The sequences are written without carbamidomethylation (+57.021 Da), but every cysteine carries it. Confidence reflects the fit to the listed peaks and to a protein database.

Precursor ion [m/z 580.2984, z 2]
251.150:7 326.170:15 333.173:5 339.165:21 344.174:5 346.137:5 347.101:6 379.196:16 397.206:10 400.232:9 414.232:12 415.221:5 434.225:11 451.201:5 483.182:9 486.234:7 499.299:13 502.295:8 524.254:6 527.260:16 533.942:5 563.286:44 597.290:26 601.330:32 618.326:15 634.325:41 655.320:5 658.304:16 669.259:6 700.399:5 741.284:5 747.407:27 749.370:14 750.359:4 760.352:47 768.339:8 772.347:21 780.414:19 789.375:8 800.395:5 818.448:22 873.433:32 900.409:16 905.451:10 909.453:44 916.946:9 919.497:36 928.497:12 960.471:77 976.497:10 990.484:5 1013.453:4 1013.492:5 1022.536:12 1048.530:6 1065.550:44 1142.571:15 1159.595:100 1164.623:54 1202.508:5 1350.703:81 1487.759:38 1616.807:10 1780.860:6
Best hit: HLEFMNQLK
Probability: 0.90
Modifications: none; Error: -2.9 ppm; Share of listed intensity explained: 22%; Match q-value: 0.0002; Species: Homo sapiens; Precursor neutral mass: 1158.582 Da; Order taken from the database: none
Marked peaks: {"b2": 251.150, "y4": 502.295, "b4": 527.260, "b5": 658.304, "b6": 772.347, "y6": 780.414, "b7": 900.409, "y7": 909.453, "b8": 1013.492, "y8": 1022.536, "prec": 1159.595}

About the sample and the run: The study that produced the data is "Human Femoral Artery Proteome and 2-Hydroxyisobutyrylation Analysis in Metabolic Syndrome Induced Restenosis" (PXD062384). The sample was obtained from Homo sapiens. Proteolytic enzyme: trypsin. These spectra were measured on timsTOF Pro. Processing: isotope clusters collapsed and converted to charge 1; other peaks left as measured.